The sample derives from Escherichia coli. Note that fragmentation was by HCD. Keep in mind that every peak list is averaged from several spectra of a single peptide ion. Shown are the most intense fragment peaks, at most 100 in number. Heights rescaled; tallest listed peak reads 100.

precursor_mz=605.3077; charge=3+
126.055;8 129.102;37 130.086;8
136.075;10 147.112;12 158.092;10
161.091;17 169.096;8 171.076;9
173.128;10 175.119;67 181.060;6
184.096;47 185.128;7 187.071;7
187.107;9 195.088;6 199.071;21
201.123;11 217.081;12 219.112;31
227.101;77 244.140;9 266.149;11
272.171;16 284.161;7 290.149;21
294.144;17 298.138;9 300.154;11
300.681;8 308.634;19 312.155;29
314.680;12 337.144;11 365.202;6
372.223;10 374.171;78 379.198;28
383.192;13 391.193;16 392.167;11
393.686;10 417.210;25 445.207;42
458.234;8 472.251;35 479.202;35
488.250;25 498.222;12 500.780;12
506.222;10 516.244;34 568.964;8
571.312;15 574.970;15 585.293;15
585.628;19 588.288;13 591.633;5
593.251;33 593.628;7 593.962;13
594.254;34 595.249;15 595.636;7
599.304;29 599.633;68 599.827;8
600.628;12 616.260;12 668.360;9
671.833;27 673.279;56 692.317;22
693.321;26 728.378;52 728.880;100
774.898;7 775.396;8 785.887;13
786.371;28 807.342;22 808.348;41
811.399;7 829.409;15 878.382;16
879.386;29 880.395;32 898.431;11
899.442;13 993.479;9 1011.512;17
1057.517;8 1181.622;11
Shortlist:
- SRLDREASLLGHSGC(+57.02)R - 99%
Modified residues: carbamidomethylation on C15 | Share of listed intensity explained: 31% | Bond coverage: 11 of 15 | From protein: Uncharacterized chaperone protein YegD (yegD, P36928) | Residues: 234-249
What each peak is: 158.092 y1-NH3, 175.119 y1, 244.140 b2, 308.634 y5++, 314.680 b5++, 337.144 y6++, 379.198 b6++, 392.167 y3, 393.686 y7++, 458.234 b8++, 472.251 b4, 479.202 y4, 571.312 b10++, 599.304 prec-H2O+++, 599.633 prec-NH3+++, 599.827 b11++, 616.260 y5, 668.360 b12++, 671.833 y12++, 673.279 y6, 785.887 y14++, 786.371 y7, 811.399 b7-NH3, 898.431 b8-NH3, 899.442 y8, 1011.512 b9-NH3, 1057.517 y10, 1181.622 b11-NH3